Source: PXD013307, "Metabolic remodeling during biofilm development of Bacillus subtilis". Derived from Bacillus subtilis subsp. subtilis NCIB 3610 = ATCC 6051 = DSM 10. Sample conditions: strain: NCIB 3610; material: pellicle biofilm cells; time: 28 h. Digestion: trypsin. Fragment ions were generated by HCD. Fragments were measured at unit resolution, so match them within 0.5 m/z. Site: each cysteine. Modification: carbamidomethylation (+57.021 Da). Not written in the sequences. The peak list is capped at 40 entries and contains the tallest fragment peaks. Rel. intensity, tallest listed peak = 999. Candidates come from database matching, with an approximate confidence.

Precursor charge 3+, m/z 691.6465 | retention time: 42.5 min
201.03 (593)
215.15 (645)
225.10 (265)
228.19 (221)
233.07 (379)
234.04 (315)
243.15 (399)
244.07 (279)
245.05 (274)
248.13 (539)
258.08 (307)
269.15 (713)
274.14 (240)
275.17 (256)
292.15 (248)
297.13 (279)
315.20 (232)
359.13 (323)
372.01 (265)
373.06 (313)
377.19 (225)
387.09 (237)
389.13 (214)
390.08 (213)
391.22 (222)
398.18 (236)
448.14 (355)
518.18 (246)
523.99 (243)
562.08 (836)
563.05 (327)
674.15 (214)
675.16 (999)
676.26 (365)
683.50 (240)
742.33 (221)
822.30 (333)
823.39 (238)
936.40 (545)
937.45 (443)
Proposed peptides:
- AEWSDEQYQNFINAETK (almost certain, 99%)
Calculated mass: 2071.9123 Da; Matched intensity: 40%; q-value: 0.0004; Source protein: 5-methyltetrahydropteroyltriglutamate--homocysteine methyltransferase (metE, P80877); Residues: 454-470; Species: Bacillus subtilis; Observed mass: 2071.918 Da; Order not shown by the fragments: A1-E2, S4-Q9, T16-K17
Annotated peaks: y2 = 248.13, y3 = 377.19, y4 = 448.14, y5 = 562.08, y6 = 675.16, y7 = 822.30, y8 = 936.40, b2 = 201.03, b3 = 387.09, a3 = 359.13, y5 isotope = 563.05, y6 isotope = 676.26